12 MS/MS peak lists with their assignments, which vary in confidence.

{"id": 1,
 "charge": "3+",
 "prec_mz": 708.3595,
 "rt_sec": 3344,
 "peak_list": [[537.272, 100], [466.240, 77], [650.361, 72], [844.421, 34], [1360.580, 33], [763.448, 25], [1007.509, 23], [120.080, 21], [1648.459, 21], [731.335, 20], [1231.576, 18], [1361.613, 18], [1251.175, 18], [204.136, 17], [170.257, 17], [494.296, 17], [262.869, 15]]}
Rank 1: SPATTC(cam)LLGSGADELLAGYAR, high, 90%
Chemical formula: C90H147N25O32S
Monoisotopic mass: 2122.0365 Da
Precursor neutral mass: 2122.057 Da
Peaks accounted for:
537.27	y5+
466.24	y4+
650.36	y6+
844.42	b8+
1360.58	b14+
763.45	y7+
1007.51	y9+
731.34	b7+
1231.58	b13+

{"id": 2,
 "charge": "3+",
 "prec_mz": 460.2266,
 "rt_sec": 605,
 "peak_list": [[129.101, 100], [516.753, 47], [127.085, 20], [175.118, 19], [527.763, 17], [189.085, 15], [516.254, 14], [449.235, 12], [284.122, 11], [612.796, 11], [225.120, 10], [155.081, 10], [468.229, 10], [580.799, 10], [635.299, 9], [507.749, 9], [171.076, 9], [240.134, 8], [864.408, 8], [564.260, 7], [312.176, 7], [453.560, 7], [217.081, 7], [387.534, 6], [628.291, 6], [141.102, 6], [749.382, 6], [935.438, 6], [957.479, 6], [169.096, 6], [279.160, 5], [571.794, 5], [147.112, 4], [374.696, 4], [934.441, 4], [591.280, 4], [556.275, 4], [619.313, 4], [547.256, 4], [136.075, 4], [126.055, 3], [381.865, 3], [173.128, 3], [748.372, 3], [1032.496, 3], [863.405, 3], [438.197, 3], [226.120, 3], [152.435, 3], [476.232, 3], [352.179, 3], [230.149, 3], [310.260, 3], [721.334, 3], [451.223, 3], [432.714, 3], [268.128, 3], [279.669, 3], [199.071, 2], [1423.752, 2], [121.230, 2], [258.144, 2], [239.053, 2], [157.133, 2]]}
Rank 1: SEKPADLADHHR selected as M+3, high, 90%
Chemical formula: C57H90N20O20
Monoisotopic mass: 1374.6640 Da
Precursor neutral mass: 1377.658 Da (M+3 peak)
Peaks accounted for:
516.75	y9++ iso1
175.12	y1+
189.09	a2+
516.25	y9++
449.24	y3+
284.12	int. PAD
225.12	y3++
635.30	y5+
864.41	y7+ iso1
564.26	y4+
312.18	y2+
217.08	b2+
628.29	b6+
935.44	y8+ iso1
571.79	y10-NH3++
374.70	y6++
934.44	y8+
748.37	y6+
863.41	y7+
199.07	b2-H2O+

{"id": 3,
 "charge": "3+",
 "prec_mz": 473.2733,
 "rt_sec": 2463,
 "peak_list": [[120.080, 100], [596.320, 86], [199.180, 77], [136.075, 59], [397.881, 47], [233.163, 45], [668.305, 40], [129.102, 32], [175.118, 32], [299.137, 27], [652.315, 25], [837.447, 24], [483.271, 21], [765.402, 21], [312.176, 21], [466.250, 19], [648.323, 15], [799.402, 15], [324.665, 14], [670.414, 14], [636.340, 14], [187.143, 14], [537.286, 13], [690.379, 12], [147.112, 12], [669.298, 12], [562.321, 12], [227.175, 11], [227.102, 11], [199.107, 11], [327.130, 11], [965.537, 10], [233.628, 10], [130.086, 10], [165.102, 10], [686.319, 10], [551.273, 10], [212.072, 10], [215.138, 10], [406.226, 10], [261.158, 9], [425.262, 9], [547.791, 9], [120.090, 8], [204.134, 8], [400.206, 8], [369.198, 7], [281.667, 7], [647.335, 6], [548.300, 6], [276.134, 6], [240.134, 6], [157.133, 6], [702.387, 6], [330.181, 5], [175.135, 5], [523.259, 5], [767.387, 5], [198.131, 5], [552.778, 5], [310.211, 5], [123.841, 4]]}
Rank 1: IIPEKFQHIHR, very high, 99%
Chemical formula: C66H104N20O15
Monoisotopic mass: 1416.7990 Da
Precursor neutral mass: 1416.798 Da
Peaks accounted for:
120.08	immonium F
596.32	y9++
199.18	a2+
397.88	y9+++
175.12	y1+
837.45	y6+
483.27	y7++
312.18	y2+
690.38	y5+
562.32	y4+
227.18	b2+
965.54	y7+
425.26	y3+
547.79	y8++
281.67	y4++

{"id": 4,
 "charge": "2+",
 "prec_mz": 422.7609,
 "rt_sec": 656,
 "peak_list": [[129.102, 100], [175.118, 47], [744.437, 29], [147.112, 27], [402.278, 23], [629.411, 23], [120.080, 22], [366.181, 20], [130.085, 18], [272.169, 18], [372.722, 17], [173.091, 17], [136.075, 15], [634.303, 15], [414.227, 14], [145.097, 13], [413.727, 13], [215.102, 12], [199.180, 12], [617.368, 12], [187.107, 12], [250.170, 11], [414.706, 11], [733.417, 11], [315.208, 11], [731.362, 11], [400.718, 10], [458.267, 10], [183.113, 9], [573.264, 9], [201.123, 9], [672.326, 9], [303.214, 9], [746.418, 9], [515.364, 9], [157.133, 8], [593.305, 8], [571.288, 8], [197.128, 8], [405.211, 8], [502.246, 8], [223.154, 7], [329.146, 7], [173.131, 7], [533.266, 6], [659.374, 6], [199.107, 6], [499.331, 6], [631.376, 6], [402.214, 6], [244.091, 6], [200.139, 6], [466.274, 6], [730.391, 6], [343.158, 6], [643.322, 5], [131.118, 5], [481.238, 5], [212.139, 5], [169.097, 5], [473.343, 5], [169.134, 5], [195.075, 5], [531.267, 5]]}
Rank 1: VDNIVKR selected as M+1, high, 90%
Chemical formula: C36H66N12O11
Monoisotopic mass: 842.4974 Da
Precursor neutral mass: 843.507 Da (M+1 peak)
Peaks accounted for:
175.12	y1+
744.44	y6+
402.28	y3+
629.41	y5+
372.72	y6++
215.10	b2+
187.11	a2+
315.21	y5++
303.21	y2+
515.36	y4+
329.15	b3+
343.16	int. DNI

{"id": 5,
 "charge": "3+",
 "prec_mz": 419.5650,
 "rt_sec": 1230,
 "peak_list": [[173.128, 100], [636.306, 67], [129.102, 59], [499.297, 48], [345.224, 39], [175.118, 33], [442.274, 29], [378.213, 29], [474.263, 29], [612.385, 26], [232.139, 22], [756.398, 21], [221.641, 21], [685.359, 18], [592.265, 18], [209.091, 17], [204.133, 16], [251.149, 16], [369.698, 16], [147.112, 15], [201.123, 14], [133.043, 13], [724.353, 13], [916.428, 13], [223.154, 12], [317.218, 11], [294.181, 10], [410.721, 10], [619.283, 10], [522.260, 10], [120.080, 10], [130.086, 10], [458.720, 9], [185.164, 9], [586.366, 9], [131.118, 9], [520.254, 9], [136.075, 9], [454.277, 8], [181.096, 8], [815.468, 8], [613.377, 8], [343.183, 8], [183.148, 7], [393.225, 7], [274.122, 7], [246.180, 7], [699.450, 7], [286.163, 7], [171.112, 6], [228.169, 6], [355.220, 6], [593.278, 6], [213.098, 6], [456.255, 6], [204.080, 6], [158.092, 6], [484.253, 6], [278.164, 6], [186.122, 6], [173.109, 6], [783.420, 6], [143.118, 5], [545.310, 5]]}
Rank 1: KVLC(cam)AGT(-h2o)AELGR, high, 85%
Chemical formula: C53H93N17O16S
Monoisotopic mass: 1255.6707 Da
Precursor neutral mass: 1255.673 Da
Peaks accounted for:
345.22	y3+
175.12	y1+
474.26	y4+
232.14	y2+
756.40	y8+
685.36	y7+
251.15	b4++
369.70	y8-H2O++
133.04	immonium C(cam)
916.43	y9+
458.72	y9++
343.18	y7++
228.17	b2+
456.26	y4-H2O+
158.09	y1-NH3+
484.25	b4-NH3+
783.42	b8+
545.31	y5+

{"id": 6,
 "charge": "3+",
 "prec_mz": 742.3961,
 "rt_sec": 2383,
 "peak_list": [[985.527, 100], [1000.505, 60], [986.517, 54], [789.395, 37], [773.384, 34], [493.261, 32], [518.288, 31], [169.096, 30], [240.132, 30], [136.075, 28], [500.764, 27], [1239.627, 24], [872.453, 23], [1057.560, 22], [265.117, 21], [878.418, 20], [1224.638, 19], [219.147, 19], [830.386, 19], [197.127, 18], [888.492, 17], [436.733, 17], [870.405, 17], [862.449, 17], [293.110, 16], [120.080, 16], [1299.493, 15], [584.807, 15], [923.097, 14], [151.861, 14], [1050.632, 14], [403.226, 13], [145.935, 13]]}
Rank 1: VQERPYVQPAAPVAELAETR selected as M+1, high, 90%
Chemical formula: C98H158N28O31
Monoisotopic mass: 2223.1648 Da
Precursor neutral mass: 2224.166 Da (M+1 peak)
Peaks accounted for:
985.53	y9+
1000.51	b8+
789.40	y7+
773.38	b6+
493.26	y9++
169.10	int. PA
240.13	int. PAA
136.08	immonium Y
500.76	b8++
1239.63	b11+
872.45	b7+
1224.64	y12+
197.13	int. PV
888.49	y8+
436.73	b7++
584.81	b10++

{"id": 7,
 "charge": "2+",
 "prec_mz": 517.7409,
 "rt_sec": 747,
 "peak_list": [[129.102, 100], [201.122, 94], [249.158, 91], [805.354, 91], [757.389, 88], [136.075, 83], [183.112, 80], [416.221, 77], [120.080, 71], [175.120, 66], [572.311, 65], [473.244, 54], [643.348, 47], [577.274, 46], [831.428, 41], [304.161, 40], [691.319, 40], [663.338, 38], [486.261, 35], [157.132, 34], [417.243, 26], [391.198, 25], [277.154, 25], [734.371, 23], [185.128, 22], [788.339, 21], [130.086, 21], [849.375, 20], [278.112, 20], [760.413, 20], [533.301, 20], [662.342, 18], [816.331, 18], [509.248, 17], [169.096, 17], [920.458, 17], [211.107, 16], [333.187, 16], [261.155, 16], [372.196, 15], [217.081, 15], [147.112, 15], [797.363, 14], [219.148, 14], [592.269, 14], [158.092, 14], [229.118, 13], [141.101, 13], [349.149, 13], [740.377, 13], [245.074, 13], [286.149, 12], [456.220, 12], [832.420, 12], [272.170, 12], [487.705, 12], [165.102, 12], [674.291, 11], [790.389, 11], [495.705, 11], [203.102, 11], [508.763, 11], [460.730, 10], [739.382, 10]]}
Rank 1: EVNNC(cam)IER selected as M+1, very high, 99%
Chemical formula: C40H68N14O16S
Monoisotopic mass: 1032.4658 Da
Precursor neutral mass: 1033.467 Da (M+1 peak)
Peaks accounted for:
201.12	a2+
805.35	y6+
175.12	y1+
577.27	y4+
304.16	y2+
691.32	y5+
417.24	y3+
788.34	y6-NH3+
211.11	b2-H2O+
158.09	y1-NH3+
229.12	b2+
286.15	y2-H2O+
674.29	y5-NH3+

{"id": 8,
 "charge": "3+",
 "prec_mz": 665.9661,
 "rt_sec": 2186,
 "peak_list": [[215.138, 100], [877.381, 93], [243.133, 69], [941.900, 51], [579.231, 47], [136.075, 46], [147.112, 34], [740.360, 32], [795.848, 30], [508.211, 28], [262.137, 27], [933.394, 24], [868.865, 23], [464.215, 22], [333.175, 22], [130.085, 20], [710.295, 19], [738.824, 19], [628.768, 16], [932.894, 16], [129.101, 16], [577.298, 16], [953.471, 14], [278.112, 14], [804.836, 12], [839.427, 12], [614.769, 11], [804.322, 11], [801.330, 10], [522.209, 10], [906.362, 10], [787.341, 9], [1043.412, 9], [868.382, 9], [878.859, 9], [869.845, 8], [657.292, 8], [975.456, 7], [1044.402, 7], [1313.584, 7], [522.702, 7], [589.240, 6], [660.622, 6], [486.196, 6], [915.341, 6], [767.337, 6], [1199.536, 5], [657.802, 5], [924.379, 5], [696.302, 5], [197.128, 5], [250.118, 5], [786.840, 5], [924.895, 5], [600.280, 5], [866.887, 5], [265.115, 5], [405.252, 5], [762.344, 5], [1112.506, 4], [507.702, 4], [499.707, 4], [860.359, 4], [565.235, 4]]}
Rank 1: no confident match
Precursor neutral mass: 1994.876 Da

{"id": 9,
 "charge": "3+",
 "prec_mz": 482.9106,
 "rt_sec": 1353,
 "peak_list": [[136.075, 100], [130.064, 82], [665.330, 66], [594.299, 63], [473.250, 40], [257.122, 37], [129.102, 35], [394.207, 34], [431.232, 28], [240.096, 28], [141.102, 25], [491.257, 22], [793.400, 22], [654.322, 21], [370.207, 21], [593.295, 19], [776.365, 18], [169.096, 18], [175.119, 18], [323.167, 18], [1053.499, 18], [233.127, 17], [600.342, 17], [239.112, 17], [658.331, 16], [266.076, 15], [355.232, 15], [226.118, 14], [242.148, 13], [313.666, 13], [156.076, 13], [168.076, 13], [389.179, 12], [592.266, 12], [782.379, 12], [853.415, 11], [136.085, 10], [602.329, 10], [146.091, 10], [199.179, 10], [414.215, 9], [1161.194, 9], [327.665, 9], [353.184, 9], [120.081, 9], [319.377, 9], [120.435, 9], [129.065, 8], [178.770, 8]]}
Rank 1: APPQPYQAYQQR, very high, 98%
Chemical formula: C65H95N19O19
Monoisotopic mass: 1445.7052 Da
Precursor neutral mass: 1445.710 Da
Peaks accounted for:
136.08	immonium Y
665.33	y5+
594.30	y4+
473.25	b5-H2O+
257.12	int. QQ
394.21	b4+
431.23	y3+
141.10	a2+
491.26	b5+
793.40	y6+
654.32	b6+
776.37	y6-NH3+
169.10	b2+
175.12	y1+
323.17	int. PPQ
1053.50	y8+
226.12	int. PQ
389.18	int. QPY
782.38	b7+
853.42	b8+
414.22	y3-NH3+

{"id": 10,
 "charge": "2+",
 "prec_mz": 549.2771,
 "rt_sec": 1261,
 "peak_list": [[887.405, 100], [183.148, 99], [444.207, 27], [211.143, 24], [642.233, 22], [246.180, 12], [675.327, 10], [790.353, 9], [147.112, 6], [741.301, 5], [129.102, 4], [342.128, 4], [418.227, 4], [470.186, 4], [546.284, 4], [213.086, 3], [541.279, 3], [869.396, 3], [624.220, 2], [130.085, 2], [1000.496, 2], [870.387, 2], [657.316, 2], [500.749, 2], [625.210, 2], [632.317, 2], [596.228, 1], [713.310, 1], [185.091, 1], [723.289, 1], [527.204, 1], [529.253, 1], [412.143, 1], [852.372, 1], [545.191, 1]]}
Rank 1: PIPDEQGDVK, very high, 99%
Chemical formula: C47H76N12O18
Monoisotopic mass: 1096.5401 Da
Precursor neutral mass: 1096.540 Da
Peaks accounted for:
887.41	y8+
183.15	a2+
444.21	y8++
211.14	b2+
642.23	int. PDEQGD
246.18	y2+
675.33	y6+
790.35	y7+
147.11	y1+
129.10	y1-H2O+
342.13	int. PDE
418.23	y4+
470.19	int. PDEQ
546.28	y5+
213.09	int. PD
869.40	y8-H2O+
130.09	y1-NH3+
1000.50	y9+
870.39	y8-NH3+
657.32	y6-H2O+
500.75	y9++
185.09	int. PD-CO
527.20	int. PDEQG
529.25	y5-NH3+
852.37	b8+

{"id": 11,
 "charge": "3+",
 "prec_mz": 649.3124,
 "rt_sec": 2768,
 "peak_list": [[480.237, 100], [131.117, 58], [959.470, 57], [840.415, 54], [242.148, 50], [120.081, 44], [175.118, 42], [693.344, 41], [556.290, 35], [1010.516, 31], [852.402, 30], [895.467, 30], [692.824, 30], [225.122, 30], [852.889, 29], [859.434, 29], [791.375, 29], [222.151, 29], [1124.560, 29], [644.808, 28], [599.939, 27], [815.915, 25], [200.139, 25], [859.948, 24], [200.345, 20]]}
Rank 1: IQTGGSNYN(deam)GIFHAFYR, low, 55%; or IQTGGSN(deam)YNGIFHAFYR, very low, 30%
Precursor neutral mass: 1944.915 Da
Peaks accounted for for the first candidate:
840.42	y6+
242.15	b2+
120.08	immonium F
175.12	y1+
693.34	y5+
556.29	y4+
1010.52	y8+
225.12	b2-NH3+
852.89	y15++
644.81	y10++

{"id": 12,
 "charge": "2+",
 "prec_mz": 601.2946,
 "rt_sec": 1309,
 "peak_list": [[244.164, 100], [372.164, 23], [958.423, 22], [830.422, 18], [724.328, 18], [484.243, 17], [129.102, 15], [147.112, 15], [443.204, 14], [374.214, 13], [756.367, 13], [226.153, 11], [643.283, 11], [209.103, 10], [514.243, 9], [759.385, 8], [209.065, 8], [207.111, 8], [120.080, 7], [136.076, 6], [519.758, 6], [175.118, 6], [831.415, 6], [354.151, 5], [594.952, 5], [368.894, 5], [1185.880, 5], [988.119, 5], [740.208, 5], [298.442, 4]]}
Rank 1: YAHAAEISDPK, very high, 99%
Chemical formula: C53H80N14O18
Monoisotopic mass: 1200.5775 Da
Precursor neutral mass: 1200.575 Da
Peaks accounted for:
244.16	y2+
372.16	b3+
958.42	b9+
830.42	y8+
484.24	y9++
129.10	y1-H2O+
147.11	y1+
443.20	b4+
756.37	b7+
226.15	y2-H2O+
643.28	b6+
209.10	int. AH
514.24	b5+
759.39	y7+
207.11	a2+
136.08	immonium Y
519.76	y10++
354.15	b3-H2O+

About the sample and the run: The sample derives from Caenorhabditis elegans. Sample conditions: material: embryos; treatment: heat stress (26 °C); extract: GFP-Trap immunoprecipitation. Proteins were cut into peptides with trypsin. Recorded with HCD fragmentation (instrument: Orbitrap Exploris 480).